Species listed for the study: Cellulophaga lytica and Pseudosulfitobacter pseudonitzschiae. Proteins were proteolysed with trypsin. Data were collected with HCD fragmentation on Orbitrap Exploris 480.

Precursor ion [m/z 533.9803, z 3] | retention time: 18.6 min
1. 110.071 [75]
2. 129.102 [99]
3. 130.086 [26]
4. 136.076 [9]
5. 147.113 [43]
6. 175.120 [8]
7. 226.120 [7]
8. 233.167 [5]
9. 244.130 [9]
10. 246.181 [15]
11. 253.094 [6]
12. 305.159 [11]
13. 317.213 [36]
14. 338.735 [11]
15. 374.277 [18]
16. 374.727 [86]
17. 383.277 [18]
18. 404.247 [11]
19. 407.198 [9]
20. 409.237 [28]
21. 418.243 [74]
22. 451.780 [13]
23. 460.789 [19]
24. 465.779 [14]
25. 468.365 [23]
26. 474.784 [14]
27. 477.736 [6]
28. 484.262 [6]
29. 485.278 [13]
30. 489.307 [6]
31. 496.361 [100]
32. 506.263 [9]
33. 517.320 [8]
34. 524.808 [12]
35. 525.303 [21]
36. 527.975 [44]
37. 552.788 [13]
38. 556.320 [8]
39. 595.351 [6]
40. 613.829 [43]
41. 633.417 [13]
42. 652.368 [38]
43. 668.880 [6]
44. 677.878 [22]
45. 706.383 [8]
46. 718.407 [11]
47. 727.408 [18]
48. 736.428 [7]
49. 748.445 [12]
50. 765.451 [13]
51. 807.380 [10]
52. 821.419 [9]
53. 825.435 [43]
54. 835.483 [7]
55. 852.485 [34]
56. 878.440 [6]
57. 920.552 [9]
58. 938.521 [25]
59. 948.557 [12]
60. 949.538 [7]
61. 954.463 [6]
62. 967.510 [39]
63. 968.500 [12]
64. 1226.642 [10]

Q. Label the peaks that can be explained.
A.
y1 +K	147.11
y2 +V	246.18
y3 +K	374.28
y4 +D	489.31
y5 +Y	652.37
y6 +I	765.45
y7 +S	852.49
y8 +D	967.51
y8^2+	484.26
y9^2+ +H	552.79
b3 +RLI	383.28
b4 +I	496.36
b5 +H	633.42
b5^2+	317.21
b6 +D	748.45
b6^2+	374.73
b7 +S	835.48
b7^2+	418.24
b8 +I	948.56
b8^2+	474.78
b9^2+ +Y	556.32
b10 +D	1226.64
b10^2+	613.83
b11^2+ +K	677.88
b12^2+ +V	727.41
y1-H2O	129.10
y1-NH3	130.09
b7-H2O^2+	409.24
b8-H2O^2+	465.78
b12-H2O^2+	718.41
a4	468.37
precursor-H2O^3+	527.98
internal DK	244.13
internal HD	253.09
internal YDKV	506.26
Imm-H	110.07
Imm-Y	136.08

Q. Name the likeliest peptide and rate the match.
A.
  RLIIHDSIYDKVK: high, 99%

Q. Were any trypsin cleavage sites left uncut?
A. 2: after R1 and K11.